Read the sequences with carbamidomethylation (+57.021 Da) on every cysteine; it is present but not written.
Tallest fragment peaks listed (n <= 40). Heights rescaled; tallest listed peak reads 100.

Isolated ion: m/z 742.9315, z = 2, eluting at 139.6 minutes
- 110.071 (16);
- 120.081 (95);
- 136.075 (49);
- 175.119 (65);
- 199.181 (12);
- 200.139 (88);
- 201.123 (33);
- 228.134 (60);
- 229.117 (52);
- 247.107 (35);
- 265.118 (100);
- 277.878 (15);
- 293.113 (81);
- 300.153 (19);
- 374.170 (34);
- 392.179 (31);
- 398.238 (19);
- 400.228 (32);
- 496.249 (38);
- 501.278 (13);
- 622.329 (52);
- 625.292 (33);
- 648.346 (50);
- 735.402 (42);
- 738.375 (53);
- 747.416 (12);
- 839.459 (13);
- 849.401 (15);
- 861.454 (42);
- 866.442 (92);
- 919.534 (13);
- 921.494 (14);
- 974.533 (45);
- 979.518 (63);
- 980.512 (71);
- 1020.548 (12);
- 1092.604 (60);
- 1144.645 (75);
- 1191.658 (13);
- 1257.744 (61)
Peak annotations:
| m/z | ion |
|---|---|
| 175.119 | y1+ +R |
| 400.228 | y3+ +PQ |
| 501.278 | y4+ +T |
| 648.346 | y5+ +F |
| 747.416 | y6+ +V |
| 861.454 | y7+ +N |
| 974.533 | y8+ +L |
| 1144.645 | y10+ +GL |
| 1257.744 | y11+ +I |
| 228.134 | b2+ +NI |
| 398.238 | b4+ +IG |
| 200.139 | a2+ |
| 120.081 | Imm-F |
First choice: NIIGLLNVFTPQR
Confidence in the match: high, 99%
Modifications: none
Chemical formula: C68H113N19O18
Precursor mass error: -1.8 ppm
Bond coverage: 10 of 12
Precursor neutral mass: 1483.848 Da
Likely co-fragmented peptide: EYVLLQLEASYR (2+, m/z 742.39): b2+ 293.113, b3+ 392.179, y4+ 496.249, y5+ 625.292, y6+ 738.375, y7+ 866.442, y8+ 979.518, y9+ 1092.604

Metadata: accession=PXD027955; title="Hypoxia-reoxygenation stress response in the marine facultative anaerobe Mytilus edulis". The origin of the sample is Mytilus edulis. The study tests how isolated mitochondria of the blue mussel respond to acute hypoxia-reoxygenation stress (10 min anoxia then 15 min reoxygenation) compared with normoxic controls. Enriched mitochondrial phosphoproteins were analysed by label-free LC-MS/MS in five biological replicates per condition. Sample details: material: digestive gland mitochondria; extract: phosphoprotein enrichment; treatment: normoxic control. Proteolysis was carried out with trypsin. Instrument = Q Exactive.